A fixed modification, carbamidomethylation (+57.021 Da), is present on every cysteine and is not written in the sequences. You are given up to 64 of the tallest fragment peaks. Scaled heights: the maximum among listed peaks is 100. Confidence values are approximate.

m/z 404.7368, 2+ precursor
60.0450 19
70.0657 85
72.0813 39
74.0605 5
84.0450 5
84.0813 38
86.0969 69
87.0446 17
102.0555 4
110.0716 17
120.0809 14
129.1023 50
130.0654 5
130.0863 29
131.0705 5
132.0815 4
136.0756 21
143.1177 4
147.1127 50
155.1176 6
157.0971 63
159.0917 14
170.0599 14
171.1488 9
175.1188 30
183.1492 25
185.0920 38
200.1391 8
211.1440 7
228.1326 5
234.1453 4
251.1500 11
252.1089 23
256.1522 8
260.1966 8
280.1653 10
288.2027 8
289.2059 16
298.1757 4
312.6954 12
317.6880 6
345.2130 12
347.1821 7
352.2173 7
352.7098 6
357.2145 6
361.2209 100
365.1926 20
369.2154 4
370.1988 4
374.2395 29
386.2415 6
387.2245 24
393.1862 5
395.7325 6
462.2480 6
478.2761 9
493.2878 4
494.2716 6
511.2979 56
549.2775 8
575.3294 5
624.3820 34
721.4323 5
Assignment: SPLHNLK
Posterior probability: 99%
PTMs: none | Elemental formula: C36H61N11O10 | Monoisotopic mass: 807.4603 Da | Intensity explained: 75% | Bonds covered: 6 of 6 | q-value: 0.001 | Protein match: prolyl oligopeptidase (pep, D8DUI0) | Protein positions: 619-625 | Species: Segatella baroniae | Precursor neutral mass: 807.459 Da | Specificity: one end was not made by the enzyme | Order not fixed by the main ion series: none
What each peak is: 361.2209 [y6++] | 70.0657 [imm(P)] | 86.0969 [imm(L/I)] | 157.0971 [a2] | 511.2979 [y4] | 147.1127 [y1] | 129.1023 [y1-H2O] | 84.0813 [imm(K-NH3)] | 185.0920 [b2] | 624.3820 [y5] | 374.2395 [y3] | 130.0863 [y1-NH3] | 183.1492 [internal PL-CO] | 252.1089 [internal HN] | 365.1926 [internal LHN] | 60.0450 [a1] | 110.0716 [imm(H)] | 312.6954 [y5++] | 251.1500 [internal LH] | 280.1653 [b3-H2O] | 478.2761 [internal LHNL] | 200.1391 [internal NL-CO] | 256.1522 [y4++] | 260.1966 [y2] | 549.2775 [b5] | 211.1440 [internal PL] | 462.2480 [internal PLHN] | 352.7098 [y6-NH3++] | 357.2145 [y3-NH3] | 494.2716 [y4-NH3] | 395.7325 [precursor-H2O++] | 228.1326 [internal NL] | 721.4323 [y6] | 575.3294 [internal PLHNL] | 493.2878 [y4-H2O] | 298.1757 [b3]

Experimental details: The sample was sourced from Segatella baroniae B14. Sample conditions: strain: B14; material: cells; medium: M2-B. Digestion enzyme: trypsin. Instrument used: Q Exactive HF. Fragmentation used: HCD.